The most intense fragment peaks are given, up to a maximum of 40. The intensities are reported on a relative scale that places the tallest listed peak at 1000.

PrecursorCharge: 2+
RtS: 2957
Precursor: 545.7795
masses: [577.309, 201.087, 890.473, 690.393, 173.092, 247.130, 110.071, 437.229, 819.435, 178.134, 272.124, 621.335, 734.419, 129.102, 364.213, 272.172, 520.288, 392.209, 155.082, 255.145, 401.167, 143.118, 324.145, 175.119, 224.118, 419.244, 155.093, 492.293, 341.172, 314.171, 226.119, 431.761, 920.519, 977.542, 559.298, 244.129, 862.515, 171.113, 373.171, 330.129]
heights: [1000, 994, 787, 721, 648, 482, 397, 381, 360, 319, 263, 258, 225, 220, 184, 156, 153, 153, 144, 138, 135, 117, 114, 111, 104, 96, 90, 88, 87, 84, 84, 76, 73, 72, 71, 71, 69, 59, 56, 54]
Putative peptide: AEAELGTFPR
ID confidence: firm
Modifications: none; Chemical formula: C48H75N13O16; Calculated mass: 1089.5455 Da; Error: -0.9 ppm; Intensity explained: 67%; Bond coverage: 8 of 9; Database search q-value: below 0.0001; From protein: Biogenesis of lysosome-related organelles complex 1 subunit 4 (Bloc1s4, Q8VED2); Protein's organism: Mus musculus; Observed mass: 1089.544 Da; Stretches of unproven order: A1-E2
Ions assigned:
y1 +R	175.119
y2 +P	272.172
y3 +F	419.244
y4 +T	520.288
y5 +G	577.309
y6 +L	690.393
y7 +E	819.435
y8 +A	890.473
b2 +AE	201.087
b3 +A	272.124
b4 +E	401.167
y2-17	255.145
y5-18	559.298
y8-17^2	437.229
a2	173.092
a3	244.129
a4	373.171
int(LG-28)	143.118
int(LG)	171.113
int(AEL)	314.171
int(EAE)	330.129
Likely also present: IDKLEAFVR, 2+, precursor 545.82. Ions: y4 492.293, y5 621.335, y6 734.419, y7 862.515, y8 977.542

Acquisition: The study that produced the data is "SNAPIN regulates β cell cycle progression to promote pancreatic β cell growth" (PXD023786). Origin (species): Mus musculus. Experimental condition: strain: Min6; material: pancreatic beta cell line cells; treatment: anti-Flag pull-down; extract: Flag immunoprecipitation eluate. Digestion was done with trypsin. Note that the data were acquired on Orbitrap Fusion Lumos with HCD fragmentation.